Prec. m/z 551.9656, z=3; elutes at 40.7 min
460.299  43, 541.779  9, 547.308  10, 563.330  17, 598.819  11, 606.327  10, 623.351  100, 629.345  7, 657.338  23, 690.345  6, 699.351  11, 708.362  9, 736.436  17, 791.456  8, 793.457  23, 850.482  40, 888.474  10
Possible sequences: {"VC(cam)ILGGGFGGLYTALR": "fairly confident"}
Molecular formula: C75H120N20O20S; Mass error: +2.5 ppm; Bond coverage: 5 of 15; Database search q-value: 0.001; Order not fixed by the main ion series: V1-G7, Y12-R16
Identified fragments: 606.327 [y5-NH3] | 623.351 [y5] | 629.345 [a7] | 657.338 [b7] | 736.436 [y6] | 793.457 [y7] | 850.482 [y8]

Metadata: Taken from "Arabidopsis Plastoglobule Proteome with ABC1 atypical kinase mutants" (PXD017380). Sample species: Arabidopsis thaliana. The study asks how loss of ABC1 atypical kinases changes the protein composition of chloroplast plastoglobules and thylakoids in Arabidopsis. Wild type and null mutants abc1k1, abc1k3 and abc1k6 were grown on soil, and plastoglobule and thylakoid proteins were separated on two gels (biological replicates). Each lane was cut into gel slices and analysed by label-free LC-MS/MS. Proteins were digested with trypsin. Mass spectrometer: Q Exactive.